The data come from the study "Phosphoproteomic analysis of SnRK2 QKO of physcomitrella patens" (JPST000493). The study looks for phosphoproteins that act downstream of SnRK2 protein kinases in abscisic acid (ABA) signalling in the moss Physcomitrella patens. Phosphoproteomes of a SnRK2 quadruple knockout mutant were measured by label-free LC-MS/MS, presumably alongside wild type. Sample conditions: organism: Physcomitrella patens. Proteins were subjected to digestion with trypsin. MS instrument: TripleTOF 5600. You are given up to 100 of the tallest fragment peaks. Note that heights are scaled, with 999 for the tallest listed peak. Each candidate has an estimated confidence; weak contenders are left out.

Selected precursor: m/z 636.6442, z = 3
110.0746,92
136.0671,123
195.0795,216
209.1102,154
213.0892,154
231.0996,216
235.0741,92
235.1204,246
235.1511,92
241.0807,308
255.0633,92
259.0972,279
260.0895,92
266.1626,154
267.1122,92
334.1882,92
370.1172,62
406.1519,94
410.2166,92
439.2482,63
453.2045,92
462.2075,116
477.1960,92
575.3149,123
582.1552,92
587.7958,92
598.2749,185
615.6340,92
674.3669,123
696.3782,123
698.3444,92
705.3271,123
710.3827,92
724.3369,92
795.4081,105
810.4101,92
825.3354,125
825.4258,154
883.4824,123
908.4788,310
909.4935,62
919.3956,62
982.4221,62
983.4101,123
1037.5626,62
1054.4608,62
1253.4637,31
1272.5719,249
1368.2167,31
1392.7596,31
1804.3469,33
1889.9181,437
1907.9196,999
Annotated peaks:
| m/z | ion |
|---|---|
| 575.31 | y5 |
| 674.37 | y6 +V |
| 908.48 | y8 +PH |
| 696.38 | y12²⁺ |
| 825.43 | y14²⁺ +EE |
| 259.10 | b2 +EE |
| 241.08 | b2-H2O |
| 370.12 | b3-H2O |
| 982.42 | b8-H2O |
| 983.41 | b8-NH3 |
| 231.10 | a2 |
| 1907.92 | p |
| 334.19 | int. PHV |
| 110.07 | imm. H |
ID: EEEEFAHKPHVGKEEL
Conf.: 0.90
Other possibilities: nothing close
Mods: none | Chemical formula: C84H126N22O29 | Error: +2.4 ppm | Backbone bonds with an ion: 5 of 15 | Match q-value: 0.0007 | Observed mass: 1906.911 Da | Stretches of unproven order: F5-K8, P9-H10, G12-L16